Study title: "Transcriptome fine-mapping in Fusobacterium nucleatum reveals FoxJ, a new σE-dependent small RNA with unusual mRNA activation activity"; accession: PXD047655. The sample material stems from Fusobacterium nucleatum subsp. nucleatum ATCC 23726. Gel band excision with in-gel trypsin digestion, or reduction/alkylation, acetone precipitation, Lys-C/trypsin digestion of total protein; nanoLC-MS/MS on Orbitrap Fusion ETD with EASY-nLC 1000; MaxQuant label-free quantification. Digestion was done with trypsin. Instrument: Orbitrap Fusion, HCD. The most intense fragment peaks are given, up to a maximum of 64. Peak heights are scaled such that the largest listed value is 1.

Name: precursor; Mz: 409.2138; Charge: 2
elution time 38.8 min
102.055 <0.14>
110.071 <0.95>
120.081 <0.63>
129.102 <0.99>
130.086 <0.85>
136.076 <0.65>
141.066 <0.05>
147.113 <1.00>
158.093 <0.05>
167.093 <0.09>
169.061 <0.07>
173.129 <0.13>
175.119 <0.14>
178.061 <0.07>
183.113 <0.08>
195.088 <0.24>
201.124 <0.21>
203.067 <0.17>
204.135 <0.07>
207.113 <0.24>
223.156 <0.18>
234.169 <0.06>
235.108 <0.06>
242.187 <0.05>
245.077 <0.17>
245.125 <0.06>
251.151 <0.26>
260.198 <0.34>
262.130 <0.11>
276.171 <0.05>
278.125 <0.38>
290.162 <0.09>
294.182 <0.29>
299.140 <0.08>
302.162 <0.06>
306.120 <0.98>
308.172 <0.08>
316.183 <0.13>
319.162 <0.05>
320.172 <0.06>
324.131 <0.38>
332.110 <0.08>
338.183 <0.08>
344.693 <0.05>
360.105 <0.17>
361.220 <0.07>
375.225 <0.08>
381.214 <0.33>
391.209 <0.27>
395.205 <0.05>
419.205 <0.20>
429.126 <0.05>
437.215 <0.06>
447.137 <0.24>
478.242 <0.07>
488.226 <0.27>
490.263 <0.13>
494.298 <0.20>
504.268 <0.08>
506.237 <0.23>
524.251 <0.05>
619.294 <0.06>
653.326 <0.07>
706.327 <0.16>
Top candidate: EGHLSFK
Assignment confidence: very high
Also possible: none close
Molecular formula: C37H56N10O11
Precursor mass error: +0.1 ppm
Share of listed intensity explained: 65%
Cleavages seen: 6 of 6
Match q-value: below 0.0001
Taxon: Fusobacterium nucleatum
Order not shown by the fragments: none
Fragment assignments:
102.055 <0.14> = a1
110.071 <0.95> = immonium H
120.081 <0.63> = immonium F
129.102 <0.99> = y1-H2O
130.086 <0.85> = y1-NH3
136.076 <0.65> = ?
141.066 <0.05> = ?
147.113 <1.00> = y1
158.093 <0.05> = ?
167.093 <0.09> = internal-GH-CO
169.061 <0.07> = b2-H2O
173.129 <0.13> = ?
175.119 <0.14> = ?
178.061 <0.07> = ?
183.113 <0.08> = ?
195.088 <0.24> = internal-GH
201.124 <0.21> = ?
203.067 <0.17> = ?
204.135 <0.07> = ?
207.113 <0.24> = internal-SF-CO
223.156 <0.18> = internal-HL-CO
234.169 <0.06> = ?
235.108 <0.06> = internal-SF
242.187 <0.05> = ?
245.077 <0.17> = ?
245.125 <0.06> = ?
251.151 <0.26> = internal-HL
260.198 <0.34> = ?
262.130 <0.11> = ?
276.171 <0.05> = y2-H2O
278.125 <0.38> = ?
290.162 <0.09> = ?
294.182 <0.29> = y2
299.140 <0.08> = ?
302.162 <0.06> = ?
306.120 <0.98> = b3-H2O
308.172 <0.08> = internal-GHL
316.183 <0.13> = y5++
319.162 <0.05> = ?
320.172 <0.06> = internal-HLS-H2O
324.131 <0.38> = b3
332.110 <0.08> = ?
338.183 <0.08> = internal-HLS
344.693 <0.05> = y6++
360.105 <0.17> = ?
361.220 <0.07> = ?
375.225 <0.08> = ?
381.214 <0.33> = y3
391.209 <0.27> = ?
395.205 <0.05> = internal-GHLS
419.205 <0.20> = b4-H2O
429.126 <0.05> = ?
437.215 <0.06> = b4
447.137 <0.24> = ?
478.242 <0.07> = ?
488.226 <0.27> = ?
490.263 <0.13> = ?
494.298 <0.20> = y4
504.268 <0.08> = ?
506.237 <0.23> = b5-H2O
524.251 <0.05> = b5
619.294 <0.06> = ?
653.326 <0.07> = ?
706.327 <0.16> = ?
Looks chimeric with: LSDEDLK, 2+, precursor 410.21. Ions: 201.124 is b2, 260.198 is y2, 375.225 is y3, 504.268 is y4, 619.294 is y5, 706.327 is y6